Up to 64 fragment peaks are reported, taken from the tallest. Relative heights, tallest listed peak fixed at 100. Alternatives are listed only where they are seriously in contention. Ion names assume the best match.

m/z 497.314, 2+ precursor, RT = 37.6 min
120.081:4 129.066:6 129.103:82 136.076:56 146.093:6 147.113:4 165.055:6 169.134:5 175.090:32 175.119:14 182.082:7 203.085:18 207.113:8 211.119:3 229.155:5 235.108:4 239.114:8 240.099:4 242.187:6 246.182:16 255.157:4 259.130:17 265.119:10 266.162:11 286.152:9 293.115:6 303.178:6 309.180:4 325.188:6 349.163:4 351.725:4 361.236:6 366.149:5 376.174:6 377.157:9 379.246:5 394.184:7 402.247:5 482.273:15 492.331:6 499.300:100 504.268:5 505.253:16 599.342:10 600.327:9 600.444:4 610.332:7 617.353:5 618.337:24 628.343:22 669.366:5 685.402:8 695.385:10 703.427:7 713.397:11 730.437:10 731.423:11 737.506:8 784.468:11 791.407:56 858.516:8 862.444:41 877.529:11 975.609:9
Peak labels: 246.18 = y2 +KV; 600.44 = y5 +KLL; 737.51 = y6 +H; 394.18 = b3 +QQH; 229.16 = y2-NH3; 239.11 = b2-H2O; 240.10 = b2-NH3; 376.17 = b3-H2O; 377.16 = b3-NH3; 504.27 = b4-H2O; 505.25 = b4-NH3; 617.35 = b5-H2O; 618.34 = b5-NH3; 309.18 = b5-H2O²⁺; 730.44 = b6-H2O; 731.42 = b6-NH3; 858.52 = b7-H2O
Proposed sequence: QQHKLLKV
Match confidence: very likely, 90%
Monoisotopic mass: 992.6131 Da
Share of listed intensity explained: 18%
Bond coverage: 3 of 7
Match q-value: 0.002
Measured neutral mass: 992.613 Da
Residues the ladder does not order: K4-L6, K7-V8

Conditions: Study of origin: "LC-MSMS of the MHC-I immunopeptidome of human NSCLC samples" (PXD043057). The analysed material came from Homo sapiens. Conditions of this sample: material: lung tumor tissue; clinical group: non-small cell lung carcinoma; extract: MHC class I immunoprecipitation (W6/32), eluted peptides. Digestion: none; peptides measured without protease treatment. Spectra were acquired on orbitrap.